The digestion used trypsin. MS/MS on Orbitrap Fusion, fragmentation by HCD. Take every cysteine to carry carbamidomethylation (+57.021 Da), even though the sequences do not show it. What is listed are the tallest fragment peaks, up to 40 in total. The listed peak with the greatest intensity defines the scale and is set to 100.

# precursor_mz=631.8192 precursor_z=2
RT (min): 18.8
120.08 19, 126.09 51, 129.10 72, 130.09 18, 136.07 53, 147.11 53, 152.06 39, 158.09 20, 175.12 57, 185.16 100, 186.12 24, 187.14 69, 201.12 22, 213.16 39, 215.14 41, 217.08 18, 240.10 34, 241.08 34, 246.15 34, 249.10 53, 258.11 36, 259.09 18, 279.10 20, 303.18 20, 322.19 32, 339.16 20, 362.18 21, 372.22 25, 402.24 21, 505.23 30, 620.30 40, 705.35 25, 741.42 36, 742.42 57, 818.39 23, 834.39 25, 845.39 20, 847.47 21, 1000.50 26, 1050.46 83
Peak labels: y1 = 175.12, y2 = 246.15, y5 = 505.23, y7 = 705.35, y8 = 834.39, y10 = 1050.46, b2 = 213.16, y1-NH3 = 158.09, a2 = 185.16
Proposed peptide: IVSEESIGSDAR (0.90)
Modifications: none; Precursor mass error: +7.0 ppm; Bond coverage: 6 of 11; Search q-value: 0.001; Neutral mass: 1261.624 Da